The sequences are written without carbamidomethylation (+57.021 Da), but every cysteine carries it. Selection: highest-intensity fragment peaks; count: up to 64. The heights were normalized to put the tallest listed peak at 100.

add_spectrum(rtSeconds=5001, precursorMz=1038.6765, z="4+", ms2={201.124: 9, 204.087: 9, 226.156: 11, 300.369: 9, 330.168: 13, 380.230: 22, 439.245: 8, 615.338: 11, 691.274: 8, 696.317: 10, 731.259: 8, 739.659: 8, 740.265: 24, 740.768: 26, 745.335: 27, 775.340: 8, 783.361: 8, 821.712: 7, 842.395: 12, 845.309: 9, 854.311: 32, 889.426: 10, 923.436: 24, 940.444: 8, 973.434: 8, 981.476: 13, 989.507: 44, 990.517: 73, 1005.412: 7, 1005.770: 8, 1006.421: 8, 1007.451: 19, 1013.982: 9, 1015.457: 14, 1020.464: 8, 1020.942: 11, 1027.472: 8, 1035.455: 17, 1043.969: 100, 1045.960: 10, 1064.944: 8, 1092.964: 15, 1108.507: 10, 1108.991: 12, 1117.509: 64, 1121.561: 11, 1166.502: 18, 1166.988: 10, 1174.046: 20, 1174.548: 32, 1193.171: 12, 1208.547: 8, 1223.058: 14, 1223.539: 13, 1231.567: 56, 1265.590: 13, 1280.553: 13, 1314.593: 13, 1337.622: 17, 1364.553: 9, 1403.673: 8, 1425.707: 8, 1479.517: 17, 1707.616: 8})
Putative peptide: KPAT[+79.9663]PAEDDEDDDIDLFGS[+79.9663]DNEEEDKEAAQLREER - probable, 90%
PTMs: phosphorylation on T4 and phosphorylation on S19
Chemical formula: C163H253N45O78P2
Error: +1.9 ppm
Bond coverage: 10 of 34
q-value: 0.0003
Protein's organism: Homo sapiens
Precursor neutral mass: 4150.677 Da
Order not fixed by the main ion series: K1-P2, A3-E7, E10-D13, G18-D20, N21-D25, K26-R35
Peak assignments: [(615.338, "y10++"), (923.436, "y15++"), (1092.964, "y18++"), (1166.502, "y19++"), (1280.553, "y21++"), (226.156, "b2"), (775.340, "b7"), (1005.412, "b9"), (1479.517, "b13"), (740.265, "b13++"), (1707.616, "b15"), (854.311, "b15++"), (1015.457, "y17-H3PO4++"), (1043.969, "y18-H3PO4++"), (1117.509, "y19-H3PO4++"), (1174.046, "y20-H3PO4++"), (1231.567, "y21-H3PO4++"), (380.230, "b4-H3PO4"), (691.274, "b13-H3PO4++"), (731.259, "b13-H2O++"), (845.309, "b15-H2O++"), (740.768, "b13++ 13C"), (1006.421, "b9 13C"), (1174.548, "y20-H3PO4++ 13C")]

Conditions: Species: Homo sapiens. Sample conditions: strain: Jurkat (CD22BBz CAR clone) co-incubated with NALM6; material: cells; time: 15 min co-incubation; extract: phosphopeptides (TiO2 and Fe-NTA enrichment); fraction: high pH fraction 11. Digestion was done with trypsin. Setup: Q Exactive HF-X, HCD.